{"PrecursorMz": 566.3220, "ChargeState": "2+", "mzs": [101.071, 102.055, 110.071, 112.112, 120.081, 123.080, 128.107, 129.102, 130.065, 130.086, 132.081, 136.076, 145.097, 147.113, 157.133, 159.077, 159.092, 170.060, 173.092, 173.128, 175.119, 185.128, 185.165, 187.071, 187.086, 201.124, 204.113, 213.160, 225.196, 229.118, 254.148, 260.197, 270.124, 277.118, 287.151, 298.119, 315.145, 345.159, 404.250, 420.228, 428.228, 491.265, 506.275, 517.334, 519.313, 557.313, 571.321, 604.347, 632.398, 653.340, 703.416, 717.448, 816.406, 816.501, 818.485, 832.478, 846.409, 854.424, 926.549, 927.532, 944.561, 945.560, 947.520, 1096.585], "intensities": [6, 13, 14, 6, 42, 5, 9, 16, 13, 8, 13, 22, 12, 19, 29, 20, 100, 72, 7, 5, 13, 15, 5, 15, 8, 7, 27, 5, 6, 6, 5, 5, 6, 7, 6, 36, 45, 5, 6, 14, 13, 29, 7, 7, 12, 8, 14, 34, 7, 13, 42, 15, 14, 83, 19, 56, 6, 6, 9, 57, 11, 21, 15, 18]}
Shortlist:
* WQLVIAC(+57.02)LK at M+1, 0.90
* ALEWLTLASK, 0.05
Formula: C53H87N13O12S
Monoisotopic mass: 1129.6318 Da
Observed mass: 1130.629 Da (M+1 peak)
Residues the ladder does not order: none
Interpreted peaks for the first candidate: immonium W 159.092, y7+ 816.501, y8-NH3+ 927.532, b2+ 315.145, y6+ 703.416, b2-NH3+ 298.119, y5+ 604.347, y4+ 491.265, internal-IA-CO 157.133, y8+ 13C 945.560, y1+ 147.113, y1-H2O+ 129.102, internal-IA 185.128, y3+ 420.228, b3+ 428.228, y8+ 944.561, y1-NH3+ 130.086, precursor-NH3++ 557.313, b7-NH3+ 854.424, immonium Q 101.071, a2+ 287.151, internal-LV 213.160, y2+ 260.197, internal-LV-CO 185.165, internal-IAC(+57.02) 345.159

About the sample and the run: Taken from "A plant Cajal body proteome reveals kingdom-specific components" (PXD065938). This one is from Nicotiana benthamiana. Sample conditions: material: leaf nuclear fractions and isolated Cajal bodies; extract: fluorescence-activated sorted nuclei and particles, crosslink reversed; method: label-free, Orbitrap Exploris 480, top20 HCD; pooled peak list. The digest was prepared with trypsin. These are deconvoluted peaks, so an ion of higher charge, the precursor included, can appear at its 1+ m/z.